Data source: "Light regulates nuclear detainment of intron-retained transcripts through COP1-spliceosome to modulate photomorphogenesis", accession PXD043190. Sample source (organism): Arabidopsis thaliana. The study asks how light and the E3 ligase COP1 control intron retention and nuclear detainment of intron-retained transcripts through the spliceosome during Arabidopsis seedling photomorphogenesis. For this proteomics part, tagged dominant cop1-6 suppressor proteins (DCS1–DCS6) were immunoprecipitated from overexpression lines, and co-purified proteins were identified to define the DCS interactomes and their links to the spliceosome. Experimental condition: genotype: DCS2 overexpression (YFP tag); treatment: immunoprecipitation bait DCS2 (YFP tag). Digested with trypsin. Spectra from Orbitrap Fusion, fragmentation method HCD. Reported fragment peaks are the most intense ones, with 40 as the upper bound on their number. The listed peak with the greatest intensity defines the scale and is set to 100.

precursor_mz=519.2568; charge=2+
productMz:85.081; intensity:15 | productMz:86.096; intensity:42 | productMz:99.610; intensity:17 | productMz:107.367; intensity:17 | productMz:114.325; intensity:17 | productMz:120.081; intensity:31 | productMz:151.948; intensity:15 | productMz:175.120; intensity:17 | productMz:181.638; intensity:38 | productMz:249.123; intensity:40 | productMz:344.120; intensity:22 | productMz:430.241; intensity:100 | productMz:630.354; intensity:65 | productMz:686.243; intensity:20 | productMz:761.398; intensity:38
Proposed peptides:
* EFMSLPASR (almost certain)
Modifications: none
Chemical formula: C45H72N12O14S
Monoisotopic mass: 1036.5012 Da
Share of listed intensity explained: 67%
Cleavages seen: 4 of 8
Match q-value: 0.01
Stretches of unproven order: E1-F2, S4-L5, P6-S8
What each peak is: imm(L/I) = 86.10; imm(F) = 120.08; y1 = 175.12; a2 = 249.12; y4 = 430.24; y6 = 630.35; y7 = 761.40